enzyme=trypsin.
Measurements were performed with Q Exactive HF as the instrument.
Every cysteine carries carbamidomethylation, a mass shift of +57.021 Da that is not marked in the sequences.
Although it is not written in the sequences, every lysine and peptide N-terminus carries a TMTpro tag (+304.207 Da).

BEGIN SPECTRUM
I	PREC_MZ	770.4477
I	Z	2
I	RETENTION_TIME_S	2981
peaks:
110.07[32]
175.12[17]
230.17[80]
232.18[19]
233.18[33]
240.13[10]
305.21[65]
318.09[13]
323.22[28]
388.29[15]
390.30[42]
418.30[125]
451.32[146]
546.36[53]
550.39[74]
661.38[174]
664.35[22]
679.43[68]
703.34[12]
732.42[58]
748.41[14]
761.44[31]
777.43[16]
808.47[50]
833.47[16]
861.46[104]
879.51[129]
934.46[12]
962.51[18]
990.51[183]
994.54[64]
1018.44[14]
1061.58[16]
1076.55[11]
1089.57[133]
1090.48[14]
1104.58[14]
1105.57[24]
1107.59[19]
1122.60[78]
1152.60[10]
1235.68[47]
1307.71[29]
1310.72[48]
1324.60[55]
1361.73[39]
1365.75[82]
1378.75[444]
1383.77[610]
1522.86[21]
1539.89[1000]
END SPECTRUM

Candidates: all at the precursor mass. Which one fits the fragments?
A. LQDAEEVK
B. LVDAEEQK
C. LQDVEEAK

Option: A; peptide: LQDAEEVK. Looking at matched b and y ions, we get 14 for A, 4 for B and 8 for C.

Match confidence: 99%
Fragment ions:
305.21: tag ion
390.30: a1
418.30: b1
451.32: y1
546.36: b2
550.39: y2
661.38: b3
679.43: y3
732.42: b4
761.44: prec-H2O++
808.47: y4
833.47: a5
861.46: b5
879.51: y5
962.51: a6
990.51: b6
994.54: y6
1061.58: a7
1089.57: b7
1104.58: y7-H2O
1105.57: y7-NH3
1122.60: y7
1539.89: prec